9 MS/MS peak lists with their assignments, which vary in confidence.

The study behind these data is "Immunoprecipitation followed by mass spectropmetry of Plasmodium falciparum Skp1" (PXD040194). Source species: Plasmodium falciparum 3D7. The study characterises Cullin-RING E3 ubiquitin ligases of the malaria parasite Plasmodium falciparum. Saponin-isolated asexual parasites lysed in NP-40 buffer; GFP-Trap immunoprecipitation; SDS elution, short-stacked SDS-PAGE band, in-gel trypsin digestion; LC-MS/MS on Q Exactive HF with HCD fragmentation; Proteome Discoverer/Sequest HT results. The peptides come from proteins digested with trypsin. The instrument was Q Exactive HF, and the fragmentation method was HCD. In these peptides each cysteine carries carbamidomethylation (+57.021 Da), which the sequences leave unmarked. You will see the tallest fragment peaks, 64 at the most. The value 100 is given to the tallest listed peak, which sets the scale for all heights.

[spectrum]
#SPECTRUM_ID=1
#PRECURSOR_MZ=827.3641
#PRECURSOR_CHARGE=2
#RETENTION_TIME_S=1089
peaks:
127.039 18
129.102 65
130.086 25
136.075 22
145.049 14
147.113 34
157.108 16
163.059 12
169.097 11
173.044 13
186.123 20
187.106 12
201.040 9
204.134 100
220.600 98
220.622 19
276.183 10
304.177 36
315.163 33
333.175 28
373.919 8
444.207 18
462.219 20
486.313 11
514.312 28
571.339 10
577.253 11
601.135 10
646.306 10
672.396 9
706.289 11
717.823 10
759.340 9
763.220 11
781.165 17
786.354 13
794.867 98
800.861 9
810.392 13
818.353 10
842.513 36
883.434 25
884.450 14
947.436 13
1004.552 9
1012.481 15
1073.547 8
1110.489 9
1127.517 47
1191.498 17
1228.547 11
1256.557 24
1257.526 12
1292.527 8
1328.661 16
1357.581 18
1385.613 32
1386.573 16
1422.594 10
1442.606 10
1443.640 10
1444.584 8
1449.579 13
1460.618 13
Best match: RFPLGM(+15.99)NDEDEEGK via the M+1 peak (prob. 99%)
Explained intensity: 53%
Peak annotations:
| m/z | ion |
|---|---|
| 147.113 | y1 |
| 204.134 | y2 |
| 333.175 | y3 |
| 462.219 | y4 |
| 577.253 | y5 |
| 706.289 | y6 |
| 304.177 | b2 |
| 514.312 | b4 |
| 571.339 | b5 |
| 947.436 | b8 |
| 1191.498 | b10 |
| 1449.579 | b12 |
| 129.102 | y1-H2O |
| 130.086 | y1-NH3 |
| 186.123 | y2-H2O |
| 187.106 | y2-NH3 |
| 315.163 | y3-H2O |
| 444.207 | y4-H2O |
| 1012.481 | b9-CH4SO |
| 1127.517 | b10-CH4SO |
| 1256.557 | b11-CH4SO |
| 276.183 | a2 |
| 794.867 | precursor-CH4SO^2 |
| 818.353 | precursor-NH3^2 |

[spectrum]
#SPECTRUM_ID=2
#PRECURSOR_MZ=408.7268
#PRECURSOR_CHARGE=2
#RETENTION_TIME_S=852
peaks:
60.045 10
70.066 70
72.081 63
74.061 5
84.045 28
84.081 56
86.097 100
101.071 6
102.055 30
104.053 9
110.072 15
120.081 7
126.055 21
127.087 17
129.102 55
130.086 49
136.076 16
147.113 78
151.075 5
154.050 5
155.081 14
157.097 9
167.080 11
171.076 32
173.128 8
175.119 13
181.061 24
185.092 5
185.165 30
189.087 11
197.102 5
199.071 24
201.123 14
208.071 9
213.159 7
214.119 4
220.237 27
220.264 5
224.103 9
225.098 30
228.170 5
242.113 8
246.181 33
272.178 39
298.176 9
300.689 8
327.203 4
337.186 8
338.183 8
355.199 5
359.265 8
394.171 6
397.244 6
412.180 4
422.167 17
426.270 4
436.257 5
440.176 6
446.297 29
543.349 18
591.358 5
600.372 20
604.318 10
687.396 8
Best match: SHLLSMK via the M+1 peak (prob. 35%)
Peak annotations:
| m/z | ion |
|---|---|
| 147.113 | y1 |
| 591.358 | y5 |
| 225.098 | b2 |
| 338.183 | b3 |
| 129.102 | y1-H2O |
| 130.086 | y1-NH3 |
| 60.045 | a1 |
| 197.102 | a2 |
| 84.081 | imm K-NH3 |
| 86.097 | imm L/I |
| 104.053 | imm M |
| 110.072 | imm H |

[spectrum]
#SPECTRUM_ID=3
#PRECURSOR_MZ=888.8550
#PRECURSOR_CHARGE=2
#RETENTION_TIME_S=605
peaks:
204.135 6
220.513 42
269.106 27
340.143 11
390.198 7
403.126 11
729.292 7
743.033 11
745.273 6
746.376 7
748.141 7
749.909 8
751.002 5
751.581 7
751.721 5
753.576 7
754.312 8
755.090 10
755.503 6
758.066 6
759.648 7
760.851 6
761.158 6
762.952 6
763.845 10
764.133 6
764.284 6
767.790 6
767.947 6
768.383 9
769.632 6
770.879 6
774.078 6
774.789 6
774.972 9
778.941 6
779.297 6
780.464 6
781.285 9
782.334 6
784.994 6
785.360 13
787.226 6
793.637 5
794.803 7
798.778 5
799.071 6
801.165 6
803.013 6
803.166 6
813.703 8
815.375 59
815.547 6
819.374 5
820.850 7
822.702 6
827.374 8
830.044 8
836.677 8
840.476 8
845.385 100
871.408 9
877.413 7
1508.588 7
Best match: MHAQTEDDDQTDGEGK (prob. 40%)
Peak annotations:
| m/z | ion |
|---|---|
| 204.135 | y2 |
| 390.198 | y4 |
| 1508.588 | y14 |
| 269.106 | b2 |
| 340.143 | b3 |

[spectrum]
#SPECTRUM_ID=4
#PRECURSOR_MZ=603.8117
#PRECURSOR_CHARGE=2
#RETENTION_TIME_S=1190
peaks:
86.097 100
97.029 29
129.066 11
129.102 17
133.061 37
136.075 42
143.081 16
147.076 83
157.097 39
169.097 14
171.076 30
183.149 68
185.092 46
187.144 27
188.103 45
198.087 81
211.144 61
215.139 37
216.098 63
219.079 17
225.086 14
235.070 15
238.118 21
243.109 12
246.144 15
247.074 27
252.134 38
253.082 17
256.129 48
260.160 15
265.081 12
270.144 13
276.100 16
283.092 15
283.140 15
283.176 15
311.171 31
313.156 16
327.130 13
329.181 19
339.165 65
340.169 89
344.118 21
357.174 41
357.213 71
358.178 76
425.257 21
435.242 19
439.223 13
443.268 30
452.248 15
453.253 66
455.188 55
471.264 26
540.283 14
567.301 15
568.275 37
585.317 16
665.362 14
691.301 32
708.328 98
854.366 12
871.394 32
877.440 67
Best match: NTIPDNQIYK via the M+1 peak (prob. 45%)
Peak annotations:
| m/z | ion |
|---|---|
| 665.362 | y5 |
| 877.440 | y7 |
| 439.223 | y7^2 |
| 216.098 | b2 |
| 329.181 | b3 |
| 129.102 | y1-H2O |
| 198.087 | b2-H2O |
| 311.171 | b3-H2O |
| 188.103 | a2 |
| 327.130 | int(PDN) |
| 455.188 | int(PDNQ) |
| 568.275 | int(PDNQI) |
| 86.097 | imm L/I |
| 136.075 | imm Y |

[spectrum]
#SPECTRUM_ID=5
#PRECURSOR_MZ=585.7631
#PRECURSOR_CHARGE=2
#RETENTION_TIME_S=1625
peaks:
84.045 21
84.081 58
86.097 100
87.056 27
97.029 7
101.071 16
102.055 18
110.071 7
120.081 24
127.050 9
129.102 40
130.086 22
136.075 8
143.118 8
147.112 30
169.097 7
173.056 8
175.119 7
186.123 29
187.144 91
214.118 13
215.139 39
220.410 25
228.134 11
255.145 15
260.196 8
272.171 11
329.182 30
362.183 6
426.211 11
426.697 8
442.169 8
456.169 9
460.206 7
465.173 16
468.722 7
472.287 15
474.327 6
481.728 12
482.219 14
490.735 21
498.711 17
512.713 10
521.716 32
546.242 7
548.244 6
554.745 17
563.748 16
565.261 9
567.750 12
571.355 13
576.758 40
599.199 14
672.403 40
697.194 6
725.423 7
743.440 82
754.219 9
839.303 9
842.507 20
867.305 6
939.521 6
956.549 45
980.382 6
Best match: GDEELDTLIK plus a calcium ion in place of two protons (+37.947 Da), site not determined (prob. 40%)
Peak annotations:
| m/z | ion |
|---|---|
| 147.112 | y1 |
| 260.196 | y2 |
| 474.327 | y4 |
| 173.056 | b2 |
| 697.194 | b6 |
| 129.102 | y1-H2O |
| 130.086 | y1-NH3 |
| 426.211 | y7-H2O^2 |
| 490.735 | y8-H2O^2 |
| 548.244 | y9-H2O^2 |
| 576.758 | precursor-H2O^2 |
| 84.045 | imm E-H2O |
| 84.081 | imm K-NH3 |
| 86.097 | imm L/I |
| 102.055 | imm E |

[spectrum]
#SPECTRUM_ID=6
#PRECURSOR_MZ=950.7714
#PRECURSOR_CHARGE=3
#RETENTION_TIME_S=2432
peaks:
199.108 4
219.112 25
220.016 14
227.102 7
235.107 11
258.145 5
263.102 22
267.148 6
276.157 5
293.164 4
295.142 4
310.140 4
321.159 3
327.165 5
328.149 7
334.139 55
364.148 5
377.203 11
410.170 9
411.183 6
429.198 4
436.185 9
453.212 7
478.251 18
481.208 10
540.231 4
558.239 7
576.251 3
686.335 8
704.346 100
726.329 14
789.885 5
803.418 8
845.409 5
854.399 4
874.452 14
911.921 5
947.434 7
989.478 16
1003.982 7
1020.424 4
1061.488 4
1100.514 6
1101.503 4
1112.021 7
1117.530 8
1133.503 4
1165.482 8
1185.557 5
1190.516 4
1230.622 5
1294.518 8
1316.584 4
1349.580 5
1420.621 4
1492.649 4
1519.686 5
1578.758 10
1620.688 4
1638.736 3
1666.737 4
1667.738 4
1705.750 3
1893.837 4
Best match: no peptide assigned

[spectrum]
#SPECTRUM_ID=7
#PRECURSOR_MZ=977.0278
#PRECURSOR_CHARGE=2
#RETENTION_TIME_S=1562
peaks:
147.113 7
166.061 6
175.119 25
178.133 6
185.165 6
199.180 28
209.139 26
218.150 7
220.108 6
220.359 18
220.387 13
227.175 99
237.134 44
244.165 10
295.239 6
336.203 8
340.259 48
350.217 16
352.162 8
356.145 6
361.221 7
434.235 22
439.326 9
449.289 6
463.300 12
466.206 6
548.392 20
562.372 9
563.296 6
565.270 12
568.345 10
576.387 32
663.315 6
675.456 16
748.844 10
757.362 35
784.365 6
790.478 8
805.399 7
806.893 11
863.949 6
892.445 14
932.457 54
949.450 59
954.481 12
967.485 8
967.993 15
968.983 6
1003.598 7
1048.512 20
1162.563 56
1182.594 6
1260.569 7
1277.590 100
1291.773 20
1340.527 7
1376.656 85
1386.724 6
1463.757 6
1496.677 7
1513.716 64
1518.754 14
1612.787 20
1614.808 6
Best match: ILIVHVDNVGSNQMASVR via the M+1 peak (prob. 99%)
Explained intensity: 73%
Peak annotations:
| m/z | ion |
|---|---|
| 175.119 | y1 |
| 361.221 | y3 |
| 563.296 | y5 |
| 805.399 | y7 |
| 949.450 | y9 |
| 1048.512 | y10 |
| 1162.563 | y11 |
| 1277.590 | y12 |
| 1376.656 | y13 |
| 1513.716 | y14 |
| 757.362 | y14^2 |
| 1612.787 | y15 |
| 806.893 | y15^2 |
| 227.175 | b2 |
| 340.259 | b3 |
| 439.326 | b4 |
| 576.387 | b5 |
| 675.456 | b6 |
| 790.478 | b7 |
| 1003.598 | b9 |
| 1260.569 | y12-NH3 |
| 1496.677 | y14-NH3 |
| 748.844 | y14-NH3^2 |
| 199.180 | a2 |
| 548.392 | a5 |
| 209.139 | int(VH-CO) |
| 237.134 | int(VH) |
| 336.203 | int(VHV) |
| 350.217 | int(IVH) |
| 352.162 | int(HVD) |
| 449.289 | int(IVHV) |
| 463.300 | int(LIVH) |
| 466.206 | int(HVDN) |

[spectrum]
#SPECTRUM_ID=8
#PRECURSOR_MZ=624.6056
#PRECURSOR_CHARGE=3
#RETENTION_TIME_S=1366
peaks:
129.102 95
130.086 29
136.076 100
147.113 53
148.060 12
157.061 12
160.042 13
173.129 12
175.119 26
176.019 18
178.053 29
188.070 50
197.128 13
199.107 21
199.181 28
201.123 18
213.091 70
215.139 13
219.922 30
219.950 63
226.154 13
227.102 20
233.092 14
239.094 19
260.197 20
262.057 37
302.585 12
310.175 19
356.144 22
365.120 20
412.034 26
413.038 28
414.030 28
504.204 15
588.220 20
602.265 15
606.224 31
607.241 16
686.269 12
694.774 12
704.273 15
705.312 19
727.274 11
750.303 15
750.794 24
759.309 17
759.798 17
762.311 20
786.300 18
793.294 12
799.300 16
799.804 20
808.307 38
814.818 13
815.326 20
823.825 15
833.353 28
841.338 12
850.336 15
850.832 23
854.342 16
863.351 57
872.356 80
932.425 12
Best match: none found

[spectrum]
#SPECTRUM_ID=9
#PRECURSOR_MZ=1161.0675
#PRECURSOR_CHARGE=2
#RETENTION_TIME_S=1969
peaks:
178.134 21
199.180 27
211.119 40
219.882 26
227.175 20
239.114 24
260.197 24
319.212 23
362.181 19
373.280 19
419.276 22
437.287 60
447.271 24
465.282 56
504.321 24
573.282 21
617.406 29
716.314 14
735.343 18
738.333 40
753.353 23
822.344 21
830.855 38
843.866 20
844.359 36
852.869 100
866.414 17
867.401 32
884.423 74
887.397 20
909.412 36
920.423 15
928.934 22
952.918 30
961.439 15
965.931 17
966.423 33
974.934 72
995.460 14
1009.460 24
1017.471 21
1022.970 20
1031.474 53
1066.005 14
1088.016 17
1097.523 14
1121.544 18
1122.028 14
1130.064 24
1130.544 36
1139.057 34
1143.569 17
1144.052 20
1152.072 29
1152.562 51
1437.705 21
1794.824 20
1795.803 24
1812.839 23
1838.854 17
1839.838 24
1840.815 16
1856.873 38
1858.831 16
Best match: IITHPNFNGNTLDNDIMLIK with a calcium ion in place of two protons (+37.947 Da); the site is not settled (prob. 40%)
Peak annotations:
| m/z | ion |
|---|---|
| 260.197 | y2 |
| 373.280 | y3 |
| 504.321 | y4 |
| 617.406 | y5 |
| 884.423 | y7 |
| 1856.873 | y16 |
| 928.934 | y16^2 |
| 227.175 | b2 |
| 465.282 | b4 |
| 1437.705 | b13 |
| 852.869 | b15^2 |
| 909.412 | b16^2 |
| 974.934 | b17^2 |
| 1031.474 | b18^2 |
| 1088.016 | b19^2 |
| 753.353 | y6-NH3 |
| 866.414 | y7-H2O |
| 867.401 | y7-NH3 |
| 1838.854 | y16-H2O |
| 1839.838 | y16-NH3 |
| 920.423 | y16-NH3^2 |
| 447.271 | b4-H2O |
| 843.866 | b15-H2O^2 |
| 844.359 | b15-NH3^2 |
| 965.931 | b17-H2O^2 |
| 966.423 | b17-NH3^2 |
| 1022.970 | b18-NH3^2 |
| 199.180 | a2 |
| 437.287 | a4 |
| 1152.072 | precursor-H2O^2 |
| 1152.562 | precursor-NH3^2 |
| 211.119 | int(TH-CO) |
| 239.114 | int(TH) |